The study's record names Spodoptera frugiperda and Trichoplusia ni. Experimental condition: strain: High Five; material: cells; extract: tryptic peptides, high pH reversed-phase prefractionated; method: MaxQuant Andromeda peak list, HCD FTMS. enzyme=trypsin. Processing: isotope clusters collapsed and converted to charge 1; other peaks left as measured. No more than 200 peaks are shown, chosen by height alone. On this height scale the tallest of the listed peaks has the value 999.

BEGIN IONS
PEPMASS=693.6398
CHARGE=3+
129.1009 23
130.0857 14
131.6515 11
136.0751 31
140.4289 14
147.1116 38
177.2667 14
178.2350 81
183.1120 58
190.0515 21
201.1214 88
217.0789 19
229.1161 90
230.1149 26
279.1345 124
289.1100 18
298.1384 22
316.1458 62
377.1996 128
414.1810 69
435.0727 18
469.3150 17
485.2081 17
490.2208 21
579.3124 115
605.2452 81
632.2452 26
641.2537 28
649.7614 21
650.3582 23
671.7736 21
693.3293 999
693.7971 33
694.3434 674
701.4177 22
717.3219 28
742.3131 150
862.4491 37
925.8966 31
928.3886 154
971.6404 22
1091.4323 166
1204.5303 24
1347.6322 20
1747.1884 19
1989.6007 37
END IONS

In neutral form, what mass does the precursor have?
2077.898 Da = 3 × (m/z − 1.00728).

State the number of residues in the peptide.
It contains 17 residues.

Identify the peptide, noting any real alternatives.
LDSNSETQLYWHDNNDK
Assignment confidence: 99%

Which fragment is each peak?
y1-H2O+ 129.10
y1-NH3+ 130.09
imm(Y) 136.08
y1+ 147.11
a2+ 201.12
int. SE 217.08
b2+ 229.12
int. SNS 289.11
b3-H2O+ 298.14
b3+ 316.15
y4+ 490.22
y5+ 605.25
y11++ 717.32
y6+ 742.31
y15++ 925.90
y7+ 928.39
y8+ 1091.43
y9+ 1204.53